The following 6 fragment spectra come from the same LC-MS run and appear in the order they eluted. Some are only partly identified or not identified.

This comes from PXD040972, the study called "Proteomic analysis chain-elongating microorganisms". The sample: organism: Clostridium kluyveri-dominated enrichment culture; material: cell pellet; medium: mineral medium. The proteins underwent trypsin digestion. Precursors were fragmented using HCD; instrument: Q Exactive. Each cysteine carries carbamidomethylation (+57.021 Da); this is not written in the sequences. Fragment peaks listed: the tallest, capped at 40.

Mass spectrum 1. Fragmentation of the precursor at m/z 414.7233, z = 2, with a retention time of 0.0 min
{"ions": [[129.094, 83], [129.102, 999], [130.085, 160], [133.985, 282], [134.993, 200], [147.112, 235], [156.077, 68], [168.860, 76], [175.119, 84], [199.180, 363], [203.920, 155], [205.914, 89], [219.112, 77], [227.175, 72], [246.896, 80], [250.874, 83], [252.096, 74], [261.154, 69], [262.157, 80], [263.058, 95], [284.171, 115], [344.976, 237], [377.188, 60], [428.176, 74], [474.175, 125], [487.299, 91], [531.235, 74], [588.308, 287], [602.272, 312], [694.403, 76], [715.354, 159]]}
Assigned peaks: 129.102 y1-H2O, 130.085 y1-NH3, 147.112 y1, 199.180 a2, 227.175 b2, 284.171 y2, 531.235 y4, 602.272 y5, 715.354 y6
Top hit: ILASCHK
Assignment confidence: fairly high
Explained intensity: 49%
Order taken from the database: S4-C5

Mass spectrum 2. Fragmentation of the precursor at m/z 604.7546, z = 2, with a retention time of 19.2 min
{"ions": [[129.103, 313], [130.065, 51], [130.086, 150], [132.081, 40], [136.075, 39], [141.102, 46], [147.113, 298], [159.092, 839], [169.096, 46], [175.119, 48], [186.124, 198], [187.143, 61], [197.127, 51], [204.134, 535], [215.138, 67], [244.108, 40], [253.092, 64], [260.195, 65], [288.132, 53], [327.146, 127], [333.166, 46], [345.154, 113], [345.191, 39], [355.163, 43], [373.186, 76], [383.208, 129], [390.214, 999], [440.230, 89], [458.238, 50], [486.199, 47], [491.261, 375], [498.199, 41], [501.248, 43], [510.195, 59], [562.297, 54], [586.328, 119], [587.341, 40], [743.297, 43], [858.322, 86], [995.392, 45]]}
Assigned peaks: none made
Top hit: no peptide assigned

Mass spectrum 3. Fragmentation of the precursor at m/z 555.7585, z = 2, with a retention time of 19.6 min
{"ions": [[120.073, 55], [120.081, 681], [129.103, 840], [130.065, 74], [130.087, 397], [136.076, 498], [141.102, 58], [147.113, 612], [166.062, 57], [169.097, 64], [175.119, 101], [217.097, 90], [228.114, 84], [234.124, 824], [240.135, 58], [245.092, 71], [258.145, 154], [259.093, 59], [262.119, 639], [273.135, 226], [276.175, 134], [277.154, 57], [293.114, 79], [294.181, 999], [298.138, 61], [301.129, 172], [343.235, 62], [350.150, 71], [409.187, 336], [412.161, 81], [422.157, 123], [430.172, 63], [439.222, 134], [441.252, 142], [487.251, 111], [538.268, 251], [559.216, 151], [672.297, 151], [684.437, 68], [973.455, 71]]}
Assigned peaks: 129.103 y1-H2O, 130.087 y1-NH3, 136.076 immonium Y, 147.113 y1, 258.145 y2-H2O, 273.135 a2, 301.129 b2, 412.161 b3-H2O, 422.157 internal YEE, 430.172 b3, 439.222 y3, 559.216 b4, 672.297 b5, 973.455 y7
Top hit: HYEEIYEK
Assignment confidence: fairly high
Explained intensity: 41%
Order taken from the database: Y6-E7

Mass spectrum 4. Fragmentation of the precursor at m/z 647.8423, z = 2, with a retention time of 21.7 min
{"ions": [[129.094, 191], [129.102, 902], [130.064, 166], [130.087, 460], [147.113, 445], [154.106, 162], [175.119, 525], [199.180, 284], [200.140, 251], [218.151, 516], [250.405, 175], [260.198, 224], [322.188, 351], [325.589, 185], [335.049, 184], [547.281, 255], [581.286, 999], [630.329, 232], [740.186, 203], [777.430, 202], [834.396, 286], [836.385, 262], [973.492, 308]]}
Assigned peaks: none made
Top hit: no confident match

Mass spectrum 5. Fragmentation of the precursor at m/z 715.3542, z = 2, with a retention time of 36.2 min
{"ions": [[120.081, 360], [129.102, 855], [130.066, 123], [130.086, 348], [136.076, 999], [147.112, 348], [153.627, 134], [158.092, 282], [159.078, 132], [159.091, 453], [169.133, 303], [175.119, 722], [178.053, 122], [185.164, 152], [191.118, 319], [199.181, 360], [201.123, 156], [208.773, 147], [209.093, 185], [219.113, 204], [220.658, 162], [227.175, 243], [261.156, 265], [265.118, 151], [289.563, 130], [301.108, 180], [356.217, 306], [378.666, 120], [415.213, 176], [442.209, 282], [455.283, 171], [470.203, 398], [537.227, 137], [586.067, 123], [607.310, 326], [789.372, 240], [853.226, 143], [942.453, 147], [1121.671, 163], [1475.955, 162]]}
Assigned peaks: none made
Top hit: not identified

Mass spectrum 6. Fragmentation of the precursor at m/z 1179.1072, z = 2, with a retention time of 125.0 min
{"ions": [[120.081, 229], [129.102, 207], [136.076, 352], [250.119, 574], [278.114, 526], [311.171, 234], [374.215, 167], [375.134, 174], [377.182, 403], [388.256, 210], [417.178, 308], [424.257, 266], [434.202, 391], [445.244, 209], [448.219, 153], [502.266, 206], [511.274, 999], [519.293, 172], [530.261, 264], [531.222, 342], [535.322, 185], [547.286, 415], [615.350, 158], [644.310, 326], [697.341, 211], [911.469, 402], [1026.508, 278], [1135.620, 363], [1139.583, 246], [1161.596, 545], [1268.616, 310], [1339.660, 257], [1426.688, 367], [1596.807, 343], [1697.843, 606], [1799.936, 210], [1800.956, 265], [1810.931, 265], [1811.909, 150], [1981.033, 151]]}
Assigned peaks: none made
Top hit: none found